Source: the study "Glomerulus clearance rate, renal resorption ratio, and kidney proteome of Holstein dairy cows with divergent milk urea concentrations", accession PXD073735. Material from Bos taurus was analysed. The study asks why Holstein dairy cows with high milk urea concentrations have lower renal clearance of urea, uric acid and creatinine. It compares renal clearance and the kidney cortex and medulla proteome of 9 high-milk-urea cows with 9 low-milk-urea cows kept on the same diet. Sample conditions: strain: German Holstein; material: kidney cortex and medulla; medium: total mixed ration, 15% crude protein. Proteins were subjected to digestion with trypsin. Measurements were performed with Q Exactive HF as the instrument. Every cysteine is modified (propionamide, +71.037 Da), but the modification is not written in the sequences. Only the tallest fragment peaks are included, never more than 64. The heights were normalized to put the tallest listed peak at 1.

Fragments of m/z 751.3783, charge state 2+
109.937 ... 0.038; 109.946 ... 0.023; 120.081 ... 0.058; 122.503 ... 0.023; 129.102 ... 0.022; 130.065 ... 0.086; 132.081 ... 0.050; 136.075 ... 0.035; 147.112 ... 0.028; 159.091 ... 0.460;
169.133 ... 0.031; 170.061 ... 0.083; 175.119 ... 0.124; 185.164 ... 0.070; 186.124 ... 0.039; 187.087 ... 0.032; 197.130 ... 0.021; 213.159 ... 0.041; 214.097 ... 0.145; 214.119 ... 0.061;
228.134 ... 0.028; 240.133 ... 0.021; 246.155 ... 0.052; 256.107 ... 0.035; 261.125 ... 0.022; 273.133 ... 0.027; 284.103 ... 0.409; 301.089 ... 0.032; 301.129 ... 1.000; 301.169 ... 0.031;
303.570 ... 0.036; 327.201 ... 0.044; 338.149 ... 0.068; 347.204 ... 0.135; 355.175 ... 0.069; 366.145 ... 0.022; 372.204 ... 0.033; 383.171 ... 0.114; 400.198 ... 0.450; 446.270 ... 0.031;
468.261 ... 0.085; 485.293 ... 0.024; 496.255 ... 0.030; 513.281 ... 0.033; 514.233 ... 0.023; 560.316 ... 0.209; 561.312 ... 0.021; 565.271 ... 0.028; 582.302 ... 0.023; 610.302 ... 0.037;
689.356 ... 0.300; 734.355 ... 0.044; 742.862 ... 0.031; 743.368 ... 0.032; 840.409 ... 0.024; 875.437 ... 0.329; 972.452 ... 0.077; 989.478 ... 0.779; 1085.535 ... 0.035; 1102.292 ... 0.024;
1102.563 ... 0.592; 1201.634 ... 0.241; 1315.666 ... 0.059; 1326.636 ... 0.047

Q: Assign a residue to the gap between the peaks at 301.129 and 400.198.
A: Observed difference: 99.069. Matching residue: valine (V). Residue mass: 99.068.

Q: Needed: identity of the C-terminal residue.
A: Arginine, i.e. R.

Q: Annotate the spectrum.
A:
m/z 175.119: y1 +R
m/z 246.155: y2 +A
m/z 347.204: y3 +T
m/z 446.270: y4 +V
m/z 560.316: y5 +N
m/z 689.356: y6 +E
m/z 875.437: y7 +W
m/z 989.478: y8 +N
m/z 1102.563: y9 +I
m/z 1201.634: y10 +V
m/z 1315.666: y11 +N
m/z 301.129: b2 +WN
m/z 400.198: b3 +V
m/z 513.281: b4 +I
m/z 972.452: y8-NH3
m/z 1085.535: y9-NH3
m/z 284.103: b2-NH3
m/z 383.171: b3-NH3
m/z 496.255: b4-NH3
m/z 610.302: b5-NH3
m/z 273.133: a2
m/z 372.204: a3
m/z 742.862: p-NH3²⁺
m/z 185.164: int. VI-CO
m/z 186.124: int. NV-CO
m/z 213.159: int. VI
m/z 214.119: int. NV
m/z 228.134: int. IN
m/z 327.201: int. NVI
m/z 159.091: imm(W)
m/z 743.368: p-NH3²⁺ 13C

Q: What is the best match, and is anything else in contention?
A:
1. WNVINWENVTAR: 99%